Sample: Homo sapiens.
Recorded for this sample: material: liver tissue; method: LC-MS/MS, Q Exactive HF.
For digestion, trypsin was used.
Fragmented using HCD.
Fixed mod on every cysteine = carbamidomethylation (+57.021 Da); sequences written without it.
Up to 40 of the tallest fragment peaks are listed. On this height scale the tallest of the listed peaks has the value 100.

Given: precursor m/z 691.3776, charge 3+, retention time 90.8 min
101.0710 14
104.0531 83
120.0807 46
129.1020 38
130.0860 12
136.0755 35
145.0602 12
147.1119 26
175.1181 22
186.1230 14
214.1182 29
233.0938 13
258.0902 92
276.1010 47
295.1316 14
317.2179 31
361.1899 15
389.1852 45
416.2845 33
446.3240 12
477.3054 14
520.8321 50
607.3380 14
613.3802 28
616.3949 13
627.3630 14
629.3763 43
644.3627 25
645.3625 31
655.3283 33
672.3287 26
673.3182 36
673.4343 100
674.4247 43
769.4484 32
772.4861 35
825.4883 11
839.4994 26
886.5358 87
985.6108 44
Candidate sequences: {"[Carbamyl]-TMIQQQGGSIVNVGSIVGLK": "secure, 99%"}
Mods: carbamylation on the N-terminus | Matched intensity: 60% | Cleavages seen: 11 of 19 | Protein match: 3-oxoacyl-[acyl-carrier-protein] reductase (CBR4, Q8N4T8) | Organism: Homo sapiens | Neutral mass: 2071.111 Da | Stretches of unproven order: Q4-I10, S15-I16, G18-L19
Identified fragments: immonium Q (101.0710), immonium M (104.0531), y(1)-H2O+ (129.1020), y(1)-NH3+ (130.0860), b(1)+ (145.0602), y(1)+ (147.1119), int. VN-CO (186.1230), int. VN (214.1182), b(2)-H2O+ (258.0902), b(2)+ (276.1010), y(3)+ (317.2179), a(3)+ (361.1899), b(3)+ (389.1852), y(4)+ (416.2845), y(6)+ (616.3949), y(7)+ (673.4343), y(16)-H2O++ (769.4484), y(8)+ (772.4861), y(9)+ (886.5358), y(10)+ (985.6108)